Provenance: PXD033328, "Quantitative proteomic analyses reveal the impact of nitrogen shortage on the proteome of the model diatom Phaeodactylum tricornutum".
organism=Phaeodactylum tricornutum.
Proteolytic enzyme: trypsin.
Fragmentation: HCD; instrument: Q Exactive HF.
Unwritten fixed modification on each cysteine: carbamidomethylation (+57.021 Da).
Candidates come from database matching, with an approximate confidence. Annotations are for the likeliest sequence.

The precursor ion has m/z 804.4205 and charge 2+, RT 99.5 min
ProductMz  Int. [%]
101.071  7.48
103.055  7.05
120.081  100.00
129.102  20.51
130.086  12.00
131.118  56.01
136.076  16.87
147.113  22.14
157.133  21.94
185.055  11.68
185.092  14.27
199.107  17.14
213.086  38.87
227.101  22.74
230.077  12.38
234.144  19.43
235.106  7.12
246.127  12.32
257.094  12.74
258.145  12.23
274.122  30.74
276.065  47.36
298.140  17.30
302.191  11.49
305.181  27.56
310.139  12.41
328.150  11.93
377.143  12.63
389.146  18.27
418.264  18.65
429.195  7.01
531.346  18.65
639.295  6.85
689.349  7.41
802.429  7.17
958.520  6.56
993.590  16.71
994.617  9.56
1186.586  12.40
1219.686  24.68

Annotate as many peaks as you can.
  120.08 imm. F
  129.10 y1-18
  130.09 y1-17
  147.11 y1
  185.09 int. DP-28
  199.11 int. PE-28
  213.09 int. DP
  227.10 int. PE
  234.14 y2
  246.13 a2
  274.12 b2
  276.07 int. CD
  305.18 y3
  310.14 int. PET-18
  328.15 int. PET
  389.15 b3
  418.26 y4
  429.20 int. PETT
  531.35 y5
  689.35 int. PETTLF
  993.59 y9
  1219.69 y11

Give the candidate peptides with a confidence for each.
#1 LCDPETTLFLIASK | 99%

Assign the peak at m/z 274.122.
m/z 274.122 corresponds to b2, i.e. the first 2 residues (LC), charge 1+.

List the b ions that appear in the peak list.
b2 and b3.

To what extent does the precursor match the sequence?
The error is -0.7 ppm, given a calculated m/z of 804.4211.

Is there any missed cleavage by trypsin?
None present.